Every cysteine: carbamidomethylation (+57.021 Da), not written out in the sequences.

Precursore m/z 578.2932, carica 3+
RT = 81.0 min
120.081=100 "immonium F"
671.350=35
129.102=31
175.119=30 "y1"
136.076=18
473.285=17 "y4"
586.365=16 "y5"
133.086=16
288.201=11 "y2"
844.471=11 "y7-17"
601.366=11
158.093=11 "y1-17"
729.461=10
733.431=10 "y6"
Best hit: GASEGEGLGNQFLANIR, fairly high
Molecular formula: C73H117N23O26; Calculated mass: 1731.8540 Da; Cleavages seen: 5 of 16; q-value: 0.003

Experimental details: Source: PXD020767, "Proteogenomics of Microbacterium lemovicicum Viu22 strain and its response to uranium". Origin (species): Microbacterium sp. LEw-1055. Conditions of this sample: strain: Viu22. Cleaved with trypsin. Analysis was carried out on Q Exactive HF.